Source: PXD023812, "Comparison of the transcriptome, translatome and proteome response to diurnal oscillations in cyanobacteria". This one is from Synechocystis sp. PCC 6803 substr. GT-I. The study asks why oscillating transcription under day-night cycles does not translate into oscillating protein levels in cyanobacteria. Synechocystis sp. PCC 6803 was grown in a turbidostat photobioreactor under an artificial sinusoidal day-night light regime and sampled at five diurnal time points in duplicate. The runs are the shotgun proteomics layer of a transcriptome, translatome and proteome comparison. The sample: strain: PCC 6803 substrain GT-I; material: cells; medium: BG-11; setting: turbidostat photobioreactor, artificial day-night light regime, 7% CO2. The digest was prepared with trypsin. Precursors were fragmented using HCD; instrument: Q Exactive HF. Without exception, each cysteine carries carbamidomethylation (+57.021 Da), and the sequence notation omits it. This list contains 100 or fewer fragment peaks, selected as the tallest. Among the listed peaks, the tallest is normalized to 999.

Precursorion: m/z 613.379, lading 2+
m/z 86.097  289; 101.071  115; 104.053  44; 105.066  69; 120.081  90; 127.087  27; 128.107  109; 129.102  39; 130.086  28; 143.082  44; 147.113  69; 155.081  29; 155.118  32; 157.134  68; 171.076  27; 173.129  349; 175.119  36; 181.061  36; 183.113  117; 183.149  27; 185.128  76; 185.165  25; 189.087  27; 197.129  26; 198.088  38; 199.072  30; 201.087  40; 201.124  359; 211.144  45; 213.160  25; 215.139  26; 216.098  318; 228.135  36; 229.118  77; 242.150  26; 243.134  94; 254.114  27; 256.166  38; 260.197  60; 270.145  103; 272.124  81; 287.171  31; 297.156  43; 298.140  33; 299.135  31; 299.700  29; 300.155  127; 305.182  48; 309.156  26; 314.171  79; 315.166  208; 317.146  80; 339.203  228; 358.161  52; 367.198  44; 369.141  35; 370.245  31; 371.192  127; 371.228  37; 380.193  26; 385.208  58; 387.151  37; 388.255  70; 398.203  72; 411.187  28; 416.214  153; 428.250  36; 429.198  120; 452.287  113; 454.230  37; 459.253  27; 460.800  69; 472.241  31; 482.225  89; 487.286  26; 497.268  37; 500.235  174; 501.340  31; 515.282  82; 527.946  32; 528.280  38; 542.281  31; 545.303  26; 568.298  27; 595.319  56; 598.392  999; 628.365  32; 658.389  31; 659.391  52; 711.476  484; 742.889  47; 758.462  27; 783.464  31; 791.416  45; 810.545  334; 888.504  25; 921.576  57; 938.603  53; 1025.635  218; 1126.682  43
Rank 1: VTSQVIPLQLK
Assignment confidence: 99%
Alternative assignments: none
Mods: none
Formula: C56H100N14O16
Monoisotopic mass: 1224.7442 Da
Intensity explained: 66%
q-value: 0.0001
From protein: Aminopeptidase N (ape2, P74527)
Neutral mass: 1224.743 Da
Peak annotations: imm(L/I) 86.097; imm(Q) 101.071; y1-H2O+ 129.102; y1-NH3+ 130.086; y1+ 147.113; internal-TS-H2O 171.076; a2+ 173.129; b2-H2O+ 183.113; internal-IP-CO 183.149; internal-VI-CO 185.165; internal-TS 189.087; internal-SQ-H2O 198.088; b2+ 201.124; internal-IP 211.144; internal-VI 213.160; internal-SQ 216.098; internal-QV 228.135; internal-LQ 242.150; y2+ 260.197; b3-H2O+ 270.145; internal-SQV-H2O 297.156; internal-TSQ-H2O 299.135; y5++ 299.700; internal-SQV 315.166; internal-TSQ 317.146; internal-PLQ 339.203; y3-H2O+ 370.245; y3-NH3+ 371.228; y3+ 388.255; b4-H2O+ 398.203; b4+ 416.214; internal-SQVI 428.250; internal-IPLQ 452.287; a5+ 487.286; b5-H2O+ 497.268; y4+ 501.340; b5+ 515.282; y5+ 598.392; b6+ 628.365; y6+ 711.476; y7+ 810.545; y8-NH3+ 921.576; y8+ 938.603; y9+ 1025.635; y10+ 1126.682